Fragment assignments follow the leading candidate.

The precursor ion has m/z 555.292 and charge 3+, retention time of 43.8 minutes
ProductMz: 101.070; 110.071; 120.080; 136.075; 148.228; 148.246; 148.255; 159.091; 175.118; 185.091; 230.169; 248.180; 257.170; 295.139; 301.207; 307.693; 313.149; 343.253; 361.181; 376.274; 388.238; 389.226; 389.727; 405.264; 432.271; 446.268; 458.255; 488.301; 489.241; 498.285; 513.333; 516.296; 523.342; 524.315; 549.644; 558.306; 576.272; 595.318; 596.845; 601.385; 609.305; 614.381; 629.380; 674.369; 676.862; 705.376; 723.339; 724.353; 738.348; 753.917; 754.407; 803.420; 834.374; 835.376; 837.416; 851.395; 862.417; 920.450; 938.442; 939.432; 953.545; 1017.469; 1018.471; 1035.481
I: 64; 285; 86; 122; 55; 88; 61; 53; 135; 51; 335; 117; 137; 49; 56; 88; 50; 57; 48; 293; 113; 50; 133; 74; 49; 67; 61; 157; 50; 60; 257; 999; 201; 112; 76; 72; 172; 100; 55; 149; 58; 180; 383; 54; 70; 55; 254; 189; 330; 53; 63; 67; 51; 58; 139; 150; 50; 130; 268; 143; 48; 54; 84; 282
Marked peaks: {"175.118": "y1 +R", "361.181": "y3 +GE", "489.241": "y4 +Q", "576.272": "y5 +S", "723.339": "y6 +F", "851.395": "y7 +Q", "1035.481": "y9 +PS", "301.207": "b1 +[TMT6plex]-A", "388.238": "b2 +S", "516.296": "b3 +Q", "629.380": "b4 +I", "834.374": "y7-NH3", "1017.469": "y9-H2O", "498.285": "b3-H2O", "488.301": "a3", "601.385": "a4", "185.091": "int(PS)", "295.139": "int(PSQ-H2O)", "313.149": "int(PSQ)", "101.070": "immonium Q", "120.080": "immonium F", "230.169": "tag ion"}
Likeliest peptide: [TMT6plex]-ASQIPSQFSQGER (prob. 99%)
Mods: a TMT 6/10/11-plex tag on the N-terminus
Elemental formula: C68[13C]4H115N20[15N]O24
Share of listed intensity explained: 44%
Bond coverage: 10 of 12
Species: Felis catus
Residues whose order the peaks leave open: P5-S6, G11-E12
Likely also present: [TMT6plex]-ESYEVTLTHK[TMT6plex] (3+), giving y1 376.274, y2 513.333, b3 609.305, y3 614.381, b4 738.348, b5 837.416

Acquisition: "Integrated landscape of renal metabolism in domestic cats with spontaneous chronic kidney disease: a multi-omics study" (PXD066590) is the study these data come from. The sample under study is from Felis catus. Sample details: material: kidney cortex. Proteolysis was carried out with trypsin. The experiment used Orbitrap Fusion Lumos as its mass spectrometer.